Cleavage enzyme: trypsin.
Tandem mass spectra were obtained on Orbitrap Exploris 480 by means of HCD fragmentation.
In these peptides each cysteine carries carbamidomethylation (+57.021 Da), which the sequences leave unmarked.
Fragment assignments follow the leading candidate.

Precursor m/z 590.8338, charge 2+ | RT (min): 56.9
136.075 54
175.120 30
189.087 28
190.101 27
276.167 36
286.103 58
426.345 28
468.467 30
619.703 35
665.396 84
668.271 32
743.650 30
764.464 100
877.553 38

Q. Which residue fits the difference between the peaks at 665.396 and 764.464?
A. A gap of 99.068 fits valine (V), residue mass 99.068.

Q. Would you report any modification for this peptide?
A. No, none.

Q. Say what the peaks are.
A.
136.075	Imm-Y
175.120	y1
189.087	a2
276.167	y2
286.103	b3-H2O
665.396	y5
764.464	y6
877.553	y7

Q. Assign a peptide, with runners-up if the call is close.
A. DTSLVYLLTR
Confidence: secure, 99%
Runners-up: none in contention

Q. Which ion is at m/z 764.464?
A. m/z 764.464 corresponds to y6, i.e. the last 6 residues (VYLLTR), charge 1+.

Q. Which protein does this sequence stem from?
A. ATP-dependent RNA helicase (CELE_F55F8.2, P91340), residues 429 to 438.

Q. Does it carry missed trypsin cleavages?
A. Missed cleavages: none.